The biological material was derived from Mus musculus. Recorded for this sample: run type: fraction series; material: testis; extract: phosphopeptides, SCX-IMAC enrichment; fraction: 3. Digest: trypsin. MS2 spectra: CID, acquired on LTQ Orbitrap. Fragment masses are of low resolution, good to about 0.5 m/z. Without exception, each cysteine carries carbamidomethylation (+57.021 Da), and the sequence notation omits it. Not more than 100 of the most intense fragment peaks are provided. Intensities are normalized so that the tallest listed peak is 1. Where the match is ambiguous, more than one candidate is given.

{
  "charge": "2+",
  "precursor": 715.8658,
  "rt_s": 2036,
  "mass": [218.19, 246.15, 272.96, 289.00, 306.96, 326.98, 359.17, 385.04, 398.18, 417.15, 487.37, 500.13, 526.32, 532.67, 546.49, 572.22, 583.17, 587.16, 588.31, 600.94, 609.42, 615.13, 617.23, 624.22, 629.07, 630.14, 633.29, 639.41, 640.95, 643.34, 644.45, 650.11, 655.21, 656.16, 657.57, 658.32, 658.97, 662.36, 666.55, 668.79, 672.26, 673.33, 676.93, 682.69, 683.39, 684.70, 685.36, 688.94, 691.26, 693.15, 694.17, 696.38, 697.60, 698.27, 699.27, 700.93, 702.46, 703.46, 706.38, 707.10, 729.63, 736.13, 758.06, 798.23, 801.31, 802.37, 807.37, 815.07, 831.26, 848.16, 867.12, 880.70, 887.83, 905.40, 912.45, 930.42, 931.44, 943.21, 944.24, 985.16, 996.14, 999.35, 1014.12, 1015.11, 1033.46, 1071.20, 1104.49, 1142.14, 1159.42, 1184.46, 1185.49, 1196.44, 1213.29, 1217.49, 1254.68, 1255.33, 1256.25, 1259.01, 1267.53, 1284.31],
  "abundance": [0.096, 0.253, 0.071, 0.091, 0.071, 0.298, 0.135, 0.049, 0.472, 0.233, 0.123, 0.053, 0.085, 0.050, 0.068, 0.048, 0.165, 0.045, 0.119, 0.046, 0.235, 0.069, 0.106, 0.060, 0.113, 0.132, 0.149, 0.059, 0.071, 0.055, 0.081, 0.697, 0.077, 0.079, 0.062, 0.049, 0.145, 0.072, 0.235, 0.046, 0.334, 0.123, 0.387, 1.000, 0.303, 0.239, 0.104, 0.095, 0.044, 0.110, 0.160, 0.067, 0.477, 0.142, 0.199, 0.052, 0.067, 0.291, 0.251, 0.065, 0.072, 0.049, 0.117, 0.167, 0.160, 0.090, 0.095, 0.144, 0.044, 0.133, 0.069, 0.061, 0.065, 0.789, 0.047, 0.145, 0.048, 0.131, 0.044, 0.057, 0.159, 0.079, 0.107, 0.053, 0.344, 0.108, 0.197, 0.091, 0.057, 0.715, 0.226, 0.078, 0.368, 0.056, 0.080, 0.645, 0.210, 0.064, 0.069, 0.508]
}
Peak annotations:
ion	m/z
y2	218.19
y3	289.00
y4	417.15
y6	633.29
y9	905.40
y10	1033.46
y11	1104.49
y12	1217.49
y12++	609.42
y13++	658.97
b4	398.18
b5	526.32
b6	583.17
b8	798.23
y8-NH3	831.26
b12-NH3	1196.44
b13-NH3	1267.53
Plausible peptides:
* [Carbamyl]-AVLAQGQSSEQAAK (probable)
Mods: carbamylation on the N-terminus
Elemental formula: C58H99N19O23
Matched intensity: 21%
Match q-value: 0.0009
Protein match: Protein deacetylase HDAC6 (Hdac6, Q9Z2V5)
Residues: 902-915
Species: Mus musculus
Measured neutral mass: 1429.717 Da